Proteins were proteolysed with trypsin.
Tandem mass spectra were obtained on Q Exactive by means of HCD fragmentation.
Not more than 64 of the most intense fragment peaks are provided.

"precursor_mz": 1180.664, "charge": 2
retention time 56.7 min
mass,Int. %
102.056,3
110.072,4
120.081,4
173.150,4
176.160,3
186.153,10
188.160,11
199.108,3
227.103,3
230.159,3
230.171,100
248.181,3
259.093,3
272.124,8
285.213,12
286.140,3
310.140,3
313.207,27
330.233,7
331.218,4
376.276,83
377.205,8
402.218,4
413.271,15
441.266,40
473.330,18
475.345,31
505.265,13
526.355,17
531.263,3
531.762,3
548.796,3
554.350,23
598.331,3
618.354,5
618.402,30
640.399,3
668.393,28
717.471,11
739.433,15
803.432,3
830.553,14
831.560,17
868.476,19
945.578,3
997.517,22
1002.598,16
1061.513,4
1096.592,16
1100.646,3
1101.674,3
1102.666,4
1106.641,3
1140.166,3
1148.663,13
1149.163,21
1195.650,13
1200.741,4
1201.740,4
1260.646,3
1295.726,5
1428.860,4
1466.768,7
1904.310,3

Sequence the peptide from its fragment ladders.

Precursor at m/z 1180.664 and 2+, hence neutral mass 2359.313 Da.

Stepping through the y ions from the C-terminus, beginning from water plus a proton (19.018):
y1 376.276: +357.258 = K(+229.16)
y2 475.345: +99.069 = V
y3 618.402: +143.057 = E(+14.02)
y4 717.471: +99.069 = V
y5 830.553: +113.082 = L/I
y6 945.578: +115.025 = D
y7 1002.598: +57.020 = G
y8 1101.674: +99.076 = V
y9 1200.741: +99.067 = V
y11 1428.860: +228.119 = a gap that fits D + L/I, or E + V (order open)
Gap between the last y ion and the whole peptide (MH+): 931.46 = a stretch that the mass alone does not identify

Here is the b series, read from the N-terminus and starting from a proton (1.007):
b1 377.205: +376.198 = M(+15.99) with the terminal +229.16
b2 505.265: +128.060 = Q
b3 618.354: +113.089 = L/I
b5 803.432: +185.078 = a gap that fits A + N, or G + Q (order open)
b7 1061.513: +258.081 = a gap consistent with E + E

b 803.432 plus y 1428.860 differs from the neutral mass plus two protons by 129.04 = E
b 1061.513 plus y 1428.860 differs from the neutral mass plus two protons by 129.04 = E
b 1061.513 plus y 1200.741 differs from the neutral mass plus two protons by 99.07 = V

Reading, N- to C-terminus: (tmt)-M(ox)QL[185.078]EEVVVGDLVE(me)VK(tmt) (unresolved stretches are given as masses). Each L may be isoleucine.

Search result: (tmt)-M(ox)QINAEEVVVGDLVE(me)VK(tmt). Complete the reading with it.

The gap of 185.078 is NA, calculated 185.080.
Calculated mass 2359.307 Da; observed 2359.313 Da.

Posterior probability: 0.90
Interpreted peaks: 102.056 imm E, 230.171 tag ion, 272.124 VGD internal, 286.140 GDL internal, 376.276 y_1, 377.205 b_1, 441.266 b_2-CH4SO, 475.345 y_2, 505.265 b_2, 554.350 b_3-CH4SO, 618.354 b_3, 618.402 y_3, 668.393 b_4-CH4SO, 717.471 y_4, 739.433 b_5-CH4SO, 803.432 b_5, 830.553 y_5, 868.476 b_6-CH4SO, 945.578 y_6, 997.517 b_7-CH4SO, 1002.598 y_7, 1061.513 b_7, 1101.674 y_8, 1148.663 parent-CH4SO^2, 1149.163 parent-CH4SO^2 13C, 1195.650 b_9-CH4SO, 1200.741 y_9, 1201.740 y_9 13C, 1428.860 y_11, 1466.768 b_12-CH4SO